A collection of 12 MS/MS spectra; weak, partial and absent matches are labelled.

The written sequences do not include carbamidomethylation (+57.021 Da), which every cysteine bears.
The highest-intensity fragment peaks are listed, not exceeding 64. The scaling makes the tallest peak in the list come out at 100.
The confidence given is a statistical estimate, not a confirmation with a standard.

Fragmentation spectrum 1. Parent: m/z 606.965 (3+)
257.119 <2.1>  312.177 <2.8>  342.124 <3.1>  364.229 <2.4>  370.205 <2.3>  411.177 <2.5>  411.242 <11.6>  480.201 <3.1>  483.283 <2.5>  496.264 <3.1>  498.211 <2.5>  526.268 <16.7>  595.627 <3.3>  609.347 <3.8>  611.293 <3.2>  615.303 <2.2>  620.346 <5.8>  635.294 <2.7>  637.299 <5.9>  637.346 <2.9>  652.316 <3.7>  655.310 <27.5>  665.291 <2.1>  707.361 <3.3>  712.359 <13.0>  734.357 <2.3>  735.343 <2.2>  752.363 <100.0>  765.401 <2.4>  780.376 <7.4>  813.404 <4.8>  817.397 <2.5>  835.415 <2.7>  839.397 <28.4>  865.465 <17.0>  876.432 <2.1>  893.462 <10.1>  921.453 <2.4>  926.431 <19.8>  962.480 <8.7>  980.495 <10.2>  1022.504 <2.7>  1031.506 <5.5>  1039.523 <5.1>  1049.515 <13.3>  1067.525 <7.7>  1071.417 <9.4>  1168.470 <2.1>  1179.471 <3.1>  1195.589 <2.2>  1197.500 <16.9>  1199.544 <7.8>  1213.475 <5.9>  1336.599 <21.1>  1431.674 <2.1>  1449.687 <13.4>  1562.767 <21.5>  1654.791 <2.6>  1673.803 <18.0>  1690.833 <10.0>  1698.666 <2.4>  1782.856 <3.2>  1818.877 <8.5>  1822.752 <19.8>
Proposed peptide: GAQLLHCLSSPEDVHR
Estimated confidence: confident, 99%
Other candidates: none found
Mods: only the fixed ones | Molecular formula: C76H123N25O25S | Share of listed intensity explained: 75% | Backbone bonds with an ion: 13 of 15 | Protein's organism: Mus musculus
Marked peaks: 312.177 (y2), 370.205 (b4), 411.177 (internal LHC), 411.242 (y3), 483.283 (b5), 498.211 (internal HCLS), 526.268 (y4), 620.346 (b6), 637.299 (y5-H2O), 655.310 (y5), 734.357 (y6-H2O), 735.343 (y6-NH3), 752.363 (y6), 780.376 (b7), 839.397 (y7), 865.465 (a8), 876.432 (b8-NH3), 893.462 (b8), 926.431 (y8), 962.480 (b9-H2O), 980.495 (b9), 1022.504 (y9-NH3), 1039.523 (y9), 1049.515 (b10-H2O), 1067.525 (b10), 1199.544 (y10), 1336.599 (y11), 1431.674 (y12-H2O), 1449.687 (y12), 1562.767 (y13), 1673.803 (y14-NH3), 1690.833 (y14), 1818.877 (precursor)

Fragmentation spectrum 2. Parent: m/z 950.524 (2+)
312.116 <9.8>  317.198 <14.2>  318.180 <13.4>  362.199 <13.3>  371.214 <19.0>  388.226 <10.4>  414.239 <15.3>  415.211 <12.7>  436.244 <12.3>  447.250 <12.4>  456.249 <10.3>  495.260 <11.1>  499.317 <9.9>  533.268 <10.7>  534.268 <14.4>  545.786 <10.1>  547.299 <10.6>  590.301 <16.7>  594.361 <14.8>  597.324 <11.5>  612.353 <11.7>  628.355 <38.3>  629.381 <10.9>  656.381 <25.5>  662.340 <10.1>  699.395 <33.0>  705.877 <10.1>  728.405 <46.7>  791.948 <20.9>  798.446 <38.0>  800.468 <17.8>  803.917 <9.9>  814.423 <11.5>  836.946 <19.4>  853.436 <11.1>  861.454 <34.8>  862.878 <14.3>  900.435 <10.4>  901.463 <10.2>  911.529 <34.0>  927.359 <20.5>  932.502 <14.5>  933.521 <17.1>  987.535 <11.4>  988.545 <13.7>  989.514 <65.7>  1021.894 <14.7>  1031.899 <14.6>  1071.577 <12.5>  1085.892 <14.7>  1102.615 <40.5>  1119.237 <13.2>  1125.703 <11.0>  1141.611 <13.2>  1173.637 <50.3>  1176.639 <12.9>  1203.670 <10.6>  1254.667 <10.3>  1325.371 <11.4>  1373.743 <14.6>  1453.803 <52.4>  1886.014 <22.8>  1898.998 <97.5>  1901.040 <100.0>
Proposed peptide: VFAAGPLAALGASLAAMAAAR
Estimated confidence: confident, 99%
Other candidates: none found
Mods: none | Molecular formula: C85H142N24O23S | Share of listed intensity explained: 31% | Backbone bonds with an ion: 10 of 20 | Protein's organism: Mus musculus
Marked peaks: 317.198 (y3), 318.180 (b3), 371.214 (b4-H2O), 388.226 (y4), 495.260 (y11(2+)), 590.301 (y6), 656.381 (b7), 791.948 (y18(2+)), 798.446 (b9), 861.454 (y9), 911.529 (b10), 932.502 (y10), 989.514 (y11), 1102.615 (y12), 1173.637 (y13)

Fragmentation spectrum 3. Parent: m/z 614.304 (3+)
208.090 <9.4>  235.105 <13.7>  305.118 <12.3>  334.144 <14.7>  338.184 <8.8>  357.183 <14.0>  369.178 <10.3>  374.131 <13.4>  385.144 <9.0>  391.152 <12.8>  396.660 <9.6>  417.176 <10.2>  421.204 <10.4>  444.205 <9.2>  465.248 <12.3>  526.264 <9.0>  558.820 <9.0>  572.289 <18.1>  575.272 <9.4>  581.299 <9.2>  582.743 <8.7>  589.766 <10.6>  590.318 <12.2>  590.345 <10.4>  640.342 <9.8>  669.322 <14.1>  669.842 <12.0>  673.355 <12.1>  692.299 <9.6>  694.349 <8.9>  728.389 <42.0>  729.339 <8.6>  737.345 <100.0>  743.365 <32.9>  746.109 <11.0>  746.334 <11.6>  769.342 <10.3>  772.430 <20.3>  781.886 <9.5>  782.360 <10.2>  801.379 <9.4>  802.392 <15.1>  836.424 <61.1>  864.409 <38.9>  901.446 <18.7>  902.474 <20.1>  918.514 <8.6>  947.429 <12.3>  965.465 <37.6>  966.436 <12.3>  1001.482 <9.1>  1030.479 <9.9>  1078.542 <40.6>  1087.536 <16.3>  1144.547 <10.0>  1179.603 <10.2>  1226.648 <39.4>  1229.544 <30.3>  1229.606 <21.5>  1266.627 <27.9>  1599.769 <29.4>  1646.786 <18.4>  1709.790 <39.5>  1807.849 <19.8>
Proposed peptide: LQDFASTIEVM[+15.9949]EEGKK
Estimated confidence: confident, 99%
Other candidates: none found
Mods: oxidation on M11 | Molecular formula: C79H129N19O29S | Share of listed intensity explained: 43% | Backbone bonds with an ion: 11 of 15 | Protein's organism: Mus musculus
Marked peaks: 357.183 (b3), 369.178 (y6(2+)), 575.272 (b5), 581.299 (y10-H2O(2+)), 590.318 (y5), 669.322 (y12(2+)), 673.355 (y6-CH4SO), 737.345 (y6), 746.334 (b7-NH3), 836.424 (y7), 864.409 (y15(2+)), 965.465 (y8), 1078.542 (y9), 1087.536 (b10-NH3), 1179.603 (y10), 1266.627 (y11), 1599.769 (y14), 1709.790 (y15-H2O)

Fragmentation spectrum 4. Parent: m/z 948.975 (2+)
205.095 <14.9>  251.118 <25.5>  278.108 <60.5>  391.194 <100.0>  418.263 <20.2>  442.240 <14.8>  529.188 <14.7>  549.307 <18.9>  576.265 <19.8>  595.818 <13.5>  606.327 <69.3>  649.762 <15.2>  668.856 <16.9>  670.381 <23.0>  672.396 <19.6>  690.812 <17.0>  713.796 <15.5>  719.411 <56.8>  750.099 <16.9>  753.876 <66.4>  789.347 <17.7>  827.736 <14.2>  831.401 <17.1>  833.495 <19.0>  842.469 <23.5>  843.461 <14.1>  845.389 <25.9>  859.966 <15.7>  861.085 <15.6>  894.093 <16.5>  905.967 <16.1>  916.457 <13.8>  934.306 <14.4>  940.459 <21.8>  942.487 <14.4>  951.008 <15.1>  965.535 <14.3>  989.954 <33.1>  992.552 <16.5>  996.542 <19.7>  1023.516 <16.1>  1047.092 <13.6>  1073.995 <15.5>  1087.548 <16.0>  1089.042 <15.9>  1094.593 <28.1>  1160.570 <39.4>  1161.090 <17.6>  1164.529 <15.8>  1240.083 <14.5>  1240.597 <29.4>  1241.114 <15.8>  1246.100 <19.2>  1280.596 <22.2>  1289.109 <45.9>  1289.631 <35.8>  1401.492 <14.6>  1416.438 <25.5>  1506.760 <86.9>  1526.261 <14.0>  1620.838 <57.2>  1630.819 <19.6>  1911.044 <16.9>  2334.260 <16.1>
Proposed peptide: NYIPDEADFLLGMATVK
Estimated confidence: probable, 90%
Other candidates: none found
Mods: none | Molecular formula: C86H133N19O27S | Share of listed intensity explained: 33% | Backbone bonds with an ion: 7 of 16 | Protein's organism: Mus musculus
Marked peaks: 278.108 (b2), 391.194 (b3), 418.263 (y4), 549.307 (y5), 606.327 (y6), 719.411 (y7), 753.876 (y14(2+)), 940.459 (precursor-NH3(2+)), 1094.593 (y10), 1506.760 (y14)

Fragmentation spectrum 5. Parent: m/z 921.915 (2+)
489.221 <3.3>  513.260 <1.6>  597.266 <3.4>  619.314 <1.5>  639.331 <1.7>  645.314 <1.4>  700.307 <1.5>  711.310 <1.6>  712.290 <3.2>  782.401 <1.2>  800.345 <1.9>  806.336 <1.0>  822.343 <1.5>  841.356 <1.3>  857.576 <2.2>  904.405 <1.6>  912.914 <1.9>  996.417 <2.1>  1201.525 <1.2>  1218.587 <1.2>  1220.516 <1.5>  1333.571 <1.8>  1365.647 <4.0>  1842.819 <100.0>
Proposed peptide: ANYEFSQVSGDRPGCR
Estimated confidence: probable, 90%
Other candidates: none found
Mods: only the fixed ones | Molecular formula: C76H115N25O27S | Share of listed intensity explained: 84% | Backbone bonds with an ion: 6 of 15 | Protein's organism: Mus musculus
Marked peaks: 489.221 (y4), 645.314 (y5), 712.290 (b6), 800.345 (y7-NH3), 822.343 (b7-H2O), 904.405 (y8), 912.914 (precursor-H2O(2+)), 1201.525 (y11-NH3), 1218.587 (y11), 1365.647 (y12), 1842.819 (precursor)

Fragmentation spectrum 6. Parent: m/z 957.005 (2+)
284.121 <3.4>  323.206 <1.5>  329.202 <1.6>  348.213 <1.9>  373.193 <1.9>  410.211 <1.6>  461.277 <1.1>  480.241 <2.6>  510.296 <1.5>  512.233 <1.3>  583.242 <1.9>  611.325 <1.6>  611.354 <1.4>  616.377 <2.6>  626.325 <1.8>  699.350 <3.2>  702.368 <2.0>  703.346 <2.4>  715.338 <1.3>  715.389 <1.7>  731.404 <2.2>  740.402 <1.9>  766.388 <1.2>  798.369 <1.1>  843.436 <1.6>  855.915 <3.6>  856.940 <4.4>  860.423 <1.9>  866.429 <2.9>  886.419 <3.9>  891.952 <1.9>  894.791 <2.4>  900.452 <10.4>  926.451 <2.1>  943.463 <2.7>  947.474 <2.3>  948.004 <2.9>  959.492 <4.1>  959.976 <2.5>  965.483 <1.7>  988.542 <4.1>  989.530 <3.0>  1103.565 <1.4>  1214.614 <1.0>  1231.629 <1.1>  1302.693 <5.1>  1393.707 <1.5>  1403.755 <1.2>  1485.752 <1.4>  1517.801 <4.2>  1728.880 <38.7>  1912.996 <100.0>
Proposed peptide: IAPDLTAQDKEDIASVAR
Estimated confidence: probable, 90%
Other candidates: none found
Mods: none | Molecular formula: C81H137N23O30 | Share of listed intensity explained: 67% | Backbone bonds with an ion: 8 of 17 | Protein's organism: Mus musculus
Marked peaks: 284.121 (internal APD), 510.296 (b5), 616.377 (y6), 702.368 (y13(2+)), 731.404 (y7), 891.952 (y17-NH3(2+)), 900.452 (y17(2+)), 948.004 (precursor-H2O(2+)), 988.542 (y9), 1103.565 (y10), 1214.614 (y11-NH3), 1231.629 (y11), 1728.880 (y16), 1912.996 (precursor)

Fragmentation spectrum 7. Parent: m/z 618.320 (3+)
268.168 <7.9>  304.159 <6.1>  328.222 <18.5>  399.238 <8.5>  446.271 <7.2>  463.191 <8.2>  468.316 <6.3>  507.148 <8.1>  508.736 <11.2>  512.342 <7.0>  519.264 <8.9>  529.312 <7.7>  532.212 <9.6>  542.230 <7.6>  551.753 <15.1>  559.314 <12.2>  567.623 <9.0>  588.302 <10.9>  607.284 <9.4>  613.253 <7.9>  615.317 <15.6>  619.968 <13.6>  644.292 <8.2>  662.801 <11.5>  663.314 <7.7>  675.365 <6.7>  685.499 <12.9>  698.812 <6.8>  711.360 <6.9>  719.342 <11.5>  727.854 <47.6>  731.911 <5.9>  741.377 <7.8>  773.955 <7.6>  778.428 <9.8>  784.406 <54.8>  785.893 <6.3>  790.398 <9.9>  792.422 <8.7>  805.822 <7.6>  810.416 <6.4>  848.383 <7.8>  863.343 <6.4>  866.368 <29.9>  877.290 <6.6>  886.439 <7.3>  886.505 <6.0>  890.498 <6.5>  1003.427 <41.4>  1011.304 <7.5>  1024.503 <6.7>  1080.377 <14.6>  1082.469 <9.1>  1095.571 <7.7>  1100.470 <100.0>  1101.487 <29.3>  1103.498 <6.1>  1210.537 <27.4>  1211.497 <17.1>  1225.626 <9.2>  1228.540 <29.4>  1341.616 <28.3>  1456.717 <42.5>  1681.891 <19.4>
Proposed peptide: ATLLLIQPHCTSDLDR
Estimated confidence: probable, 90%
Other candidates: none found
Mods: only the fixed ones | Molecular formula: C79H133N23O26S | Share of listed intensity explained: 49% | Backbone bonds with an ion: 7 of 15 | Protein's organism: Mus musculus
Marked peaks: 268.168 (b3-H2O), 328.222 (internal TLL), 468.316 (internal LLIQ), 512.342 (b5), 542.230 (y9-NH3(2+)), 662.801 (y11-NH3(2+)), 719.342 (y12-NH3(2+)), 727.854 (y12(2+)), 784.406 (y13(2+)), 866.368 (y7), 1003.427 (y8), 1082.469 (y9-H2O), 1100.470 (y9), 1210.537 (y10-H2O), 1211.497 (y10-NH3), 1228.540 (y10), 1341.616 (y11)

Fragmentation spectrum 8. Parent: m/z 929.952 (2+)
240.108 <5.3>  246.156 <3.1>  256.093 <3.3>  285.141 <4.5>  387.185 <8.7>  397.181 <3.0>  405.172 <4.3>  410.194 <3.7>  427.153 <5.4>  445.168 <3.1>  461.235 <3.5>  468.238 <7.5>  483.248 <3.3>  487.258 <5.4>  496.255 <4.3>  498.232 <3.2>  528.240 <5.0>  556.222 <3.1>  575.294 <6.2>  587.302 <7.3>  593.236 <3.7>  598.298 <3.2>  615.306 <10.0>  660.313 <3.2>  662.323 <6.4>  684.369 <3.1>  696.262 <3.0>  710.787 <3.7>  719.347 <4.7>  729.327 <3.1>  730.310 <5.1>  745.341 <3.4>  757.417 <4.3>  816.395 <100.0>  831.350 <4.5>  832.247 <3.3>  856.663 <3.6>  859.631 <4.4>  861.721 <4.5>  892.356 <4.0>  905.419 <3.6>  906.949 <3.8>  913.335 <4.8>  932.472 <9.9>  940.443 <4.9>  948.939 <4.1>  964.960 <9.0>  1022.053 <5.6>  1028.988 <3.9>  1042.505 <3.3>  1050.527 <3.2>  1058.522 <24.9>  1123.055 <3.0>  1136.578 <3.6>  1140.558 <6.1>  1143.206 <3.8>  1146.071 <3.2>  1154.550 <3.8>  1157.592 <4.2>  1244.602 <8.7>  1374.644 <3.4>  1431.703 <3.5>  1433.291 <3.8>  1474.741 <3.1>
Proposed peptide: SLGEVEWELPGSGSQQR
Estimated confidence: probable, 90%
Other candidates: none found
Mods: none | Molecular formula: C79H123N23O29 | Share of listed intensity explained: 45% | Backbone bonds with an ion: 7 of 16 | Protein's organism: Mus musculus
Marked peaks: 387.185 (b4), 575.294 (y5), 587.302 (a6), 615.306 (b6), 662.323 (y6), 719.347 (y7), 816.395 (y8), 1058.522 (y10), 1140.558 (b10), 1244.602 (y11)

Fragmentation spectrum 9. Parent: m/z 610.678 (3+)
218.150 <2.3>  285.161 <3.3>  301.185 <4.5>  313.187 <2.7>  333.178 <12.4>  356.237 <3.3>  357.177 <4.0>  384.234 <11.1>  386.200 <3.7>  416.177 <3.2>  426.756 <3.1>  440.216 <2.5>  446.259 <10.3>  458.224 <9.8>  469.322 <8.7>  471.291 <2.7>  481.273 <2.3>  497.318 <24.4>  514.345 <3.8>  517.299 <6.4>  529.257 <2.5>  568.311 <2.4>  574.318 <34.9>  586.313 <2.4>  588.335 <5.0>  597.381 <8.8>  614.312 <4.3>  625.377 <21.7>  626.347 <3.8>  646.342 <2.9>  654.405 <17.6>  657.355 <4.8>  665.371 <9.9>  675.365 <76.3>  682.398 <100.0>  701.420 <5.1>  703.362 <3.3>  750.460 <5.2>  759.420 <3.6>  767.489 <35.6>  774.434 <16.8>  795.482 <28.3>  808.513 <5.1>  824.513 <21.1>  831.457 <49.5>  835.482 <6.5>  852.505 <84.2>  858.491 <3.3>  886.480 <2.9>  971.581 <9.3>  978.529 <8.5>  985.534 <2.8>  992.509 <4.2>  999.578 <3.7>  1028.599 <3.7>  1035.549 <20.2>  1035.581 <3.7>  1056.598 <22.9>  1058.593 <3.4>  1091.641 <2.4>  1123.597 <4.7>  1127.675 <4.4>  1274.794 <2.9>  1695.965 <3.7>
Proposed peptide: RQVLQGLGFGVTGALDAK
Estimated confidence: confident, 99%
Other candidates: none found
Mods: none | Molecular formula: C81H136N24O24 | Share of listed intensity explained: 85% | Backbone bonds with an ion: 14 of 17 | Protein's organism: Mus musculus
Marked peaks: 218.150 (y2), 333.178 (y3), 356.237 (a3), 357.177 (internal GALD), 384.234 (b3), 426.756 (b8(2+)), 446.259 (y4), 469.322 (a4), 497.318 (b4), 517.299 (y5), 574.318 (y6), 597.381 (a5), 625.377 (b5), 654.405 (a6), 657.355 (y7-H2O), 665.371 (b6-NH3), 675.365 (y7), 682.398 (b6), 767.489 (a7), 774.434 (y8), 795.482 (b7), 824.513 (a8), 831.457 (y9), 835.482 (b8-NH3), 852.505 (b8), 971.581 (a9), 978.529 (y10), 999.578 (b9), 1028.599 (a10), 1035.549 (y11), 1056.598 (b10)

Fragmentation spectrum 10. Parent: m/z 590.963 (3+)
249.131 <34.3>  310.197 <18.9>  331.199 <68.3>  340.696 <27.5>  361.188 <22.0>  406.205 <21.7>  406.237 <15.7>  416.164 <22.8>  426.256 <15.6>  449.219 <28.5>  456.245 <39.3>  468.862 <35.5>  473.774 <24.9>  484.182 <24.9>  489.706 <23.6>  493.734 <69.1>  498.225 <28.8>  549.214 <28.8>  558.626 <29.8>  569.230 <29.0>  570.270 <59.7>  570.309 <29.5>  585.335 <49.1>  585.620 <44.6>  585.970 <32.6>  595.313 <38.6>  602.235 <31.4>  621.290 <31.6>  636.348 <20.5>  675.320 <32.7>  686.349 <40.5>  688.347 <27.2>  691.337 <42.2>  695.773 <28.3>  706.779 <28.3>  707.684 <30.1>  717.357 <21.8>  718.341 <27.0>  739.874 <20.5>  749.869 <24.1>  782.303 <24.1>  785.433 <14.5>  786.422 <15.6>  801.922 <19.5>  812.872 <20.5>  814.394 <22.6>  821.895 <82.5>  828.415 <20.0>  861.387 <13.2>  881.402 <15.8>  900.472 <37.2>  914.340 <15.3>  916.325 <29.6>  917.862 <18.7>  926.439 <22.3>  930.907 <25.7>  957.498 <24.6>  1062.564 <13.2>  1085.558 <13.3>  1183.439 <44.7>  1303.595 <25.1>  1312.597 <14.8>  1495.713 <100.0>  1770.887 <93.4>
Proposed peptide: KFEESIHDVAFHPSK
Estimated confidence: confident, 99%
Other candidates: none found
Mods: none | Molecular formula: C81H119N21O24 | Share of listed intensity explained: 33% | Backbone bonds with an ion: 7 of 14 | Protein's organism: Mus musculus
Marked peaks: 331.199 (y3), 493.734 (b8(2+)), 570.270 (b10-NH3(2+)), 621.290 (b5), 675.320 (y12-NH3(2+)), 686.349 (y6), 717.357 (b6-NH3), 785.433 (y7), 821.895 (y14(2+)), 900.472 (y8), 1495.713 (y13), 1770.887 (precursor)

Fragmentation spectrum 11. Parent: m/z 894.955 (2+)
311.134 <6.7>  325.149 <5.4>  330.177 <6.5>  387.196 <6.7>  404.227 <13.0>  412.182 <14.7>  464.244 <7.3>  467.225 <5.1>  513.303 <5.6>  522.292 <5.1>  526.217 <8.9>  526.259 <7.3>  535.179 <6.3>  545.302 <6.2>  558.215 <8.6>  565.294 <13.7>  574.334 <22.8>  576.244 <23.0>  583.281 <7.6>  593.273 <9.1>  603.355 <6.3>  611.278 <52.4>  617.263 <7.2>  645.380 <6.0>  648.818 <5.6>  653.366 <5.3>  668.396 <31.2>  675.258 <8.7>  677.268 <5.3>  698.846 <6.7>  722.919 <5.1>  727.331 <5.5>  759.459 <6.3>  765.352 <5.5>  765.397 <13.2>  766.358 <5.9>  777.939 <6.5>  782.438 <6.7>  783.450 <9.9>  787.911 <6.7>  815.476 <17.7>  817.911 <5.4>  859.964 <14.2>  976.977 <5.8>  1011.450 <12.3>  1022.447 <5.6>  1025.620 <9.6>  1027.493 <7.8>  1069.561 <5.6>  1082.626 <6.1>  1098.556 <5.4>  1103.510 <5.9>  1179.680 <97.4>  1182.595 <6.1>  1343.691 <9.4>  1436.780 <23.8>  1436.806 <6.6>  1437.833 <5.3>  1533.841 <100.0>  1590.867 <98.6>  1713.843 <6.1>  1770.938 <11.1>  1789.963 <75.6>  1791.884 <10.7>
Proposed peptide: FSLVSGEDTANPPVIDK
Estimated confidence: possible, 60%
Other candidates: none found
Marked peaks: 330.177 (b3-H2O), 668.396 (y6), 782.438 (y7), 1069.561 (y10), 1103.510 (b11-H2O)

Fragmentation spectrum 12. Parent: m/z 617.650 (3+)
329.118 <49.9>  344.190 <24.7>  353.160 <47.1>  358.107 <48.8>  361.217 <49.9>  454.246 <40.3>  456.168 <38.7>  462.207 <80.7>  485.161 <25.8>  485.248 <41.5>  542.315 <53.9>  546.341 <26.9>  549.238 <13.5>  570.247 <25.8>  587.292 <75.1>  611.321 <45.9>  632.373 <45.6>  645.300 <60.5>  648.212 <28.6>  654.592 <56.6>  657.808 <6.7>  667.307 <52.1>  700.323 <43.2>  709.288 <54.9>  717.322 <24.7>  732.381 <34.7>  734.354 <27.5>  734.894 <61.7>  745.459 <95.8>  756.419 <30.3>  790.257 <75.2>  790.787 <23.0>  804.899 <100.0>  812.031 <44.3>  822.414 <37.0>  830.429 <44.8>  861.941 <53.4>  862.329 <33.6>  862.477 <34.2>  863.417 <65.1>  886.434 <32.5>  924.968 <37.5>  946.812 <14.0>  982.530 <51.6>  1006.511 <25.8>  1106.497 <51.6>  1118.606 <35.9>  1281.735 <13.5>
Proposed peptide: KNPDDFKTCISLAVSR
Estimated confidence: probable, 90%
Other candidates: none found
Mods: only the fixed ones | Molecular formula: C79H131N23O26S | Share of listed intensity explained: 26% | Backbone bonds with an ion: 7 of 15 | Protein's organism: Mus musculus
Marked peaks: 344.190 (y3-NH3), 361.217 (y3), 570.247 (b5), 632.373 (y6), 645.300 (b11-NH3(2+)), 717.322 (b6), 745.459 (y7), 804.899 (y14(2+)), 861.941 (y15(2+)), 1106.497 (b9)

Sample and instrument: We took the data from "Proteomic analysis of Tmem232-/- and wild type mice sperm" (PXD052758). This one is from Mus musculus. Cleaved with trypsin. The instrument used was timsTOF Pro. Note that fragments of known charge are reported as if singly charged.